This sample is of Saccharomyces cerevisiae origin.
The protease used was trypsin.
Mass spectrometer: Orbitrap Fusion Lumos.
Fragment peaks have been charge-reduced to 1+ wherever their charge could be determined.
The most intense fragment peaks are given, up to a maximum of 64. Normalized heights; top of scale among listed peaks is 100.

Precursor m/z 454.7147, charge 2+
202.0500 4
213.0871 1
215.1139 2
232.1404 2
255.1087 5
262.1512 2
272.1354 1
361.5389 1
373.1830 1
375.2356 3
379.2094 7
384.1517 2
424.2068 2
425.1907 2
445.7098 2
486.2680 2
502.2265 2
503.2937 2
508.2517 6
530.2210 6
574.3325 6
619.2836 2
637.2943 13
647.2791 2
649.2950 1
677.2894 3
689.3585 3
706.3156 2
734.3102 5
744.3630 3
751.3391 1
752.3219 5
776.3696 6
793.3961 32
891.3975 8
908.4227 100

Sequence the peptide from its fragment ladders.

Precursor at m/z 454.7147 and 2+, hence neutral mass 907.415 Da.

The y ions, taken from the C-terminus, build up from water plus a proton (19.018):
y2 232.1404: +213.1226 = a gap that fits G + R, or N + V (order open)
y3 379.2094: +147.0690 = F
y4 508.2517: +129.0423 = E
y5 637.2943: +129.0426 = E
y6 793.3961: +156.1018 = R
Beyond the last y ion, up to the whole peptide (MH+): 115.03 = D

b ladder from the N-terminus, baseline proton = 1.007:
b2 272.1354: +271.1281 = a gap that fits D + R (order open)
b4 530.2210: +258.0856 = perhaps E + E
b5 677.2894: +147.0684 = F
b6 734.3102: +57.0208 = G
From the final b ion to the whole peptide (MH+ minus water): 156.10 = R

The spectrum is assigned to DREEFGR, calculated mass 907.415 Da.

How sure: very high
Peak labels: 215.11 y2-NH3; 232.14 y2; 255.11 b2-NH3; 272.14 b2; 373.18 a3; 379.21 y3; 384.15 b3-NH3; 445.71 parent-H2O++; 502.23 a4; 508.25 y4; 530.22 b4; 619.28 y5-H2O; 637.29 y5; 649.30 a5; 677.29 b5; 706.32 a6; 734.31 b6; 776.37 y6-NH3; 793.40 y6; 908.42 parent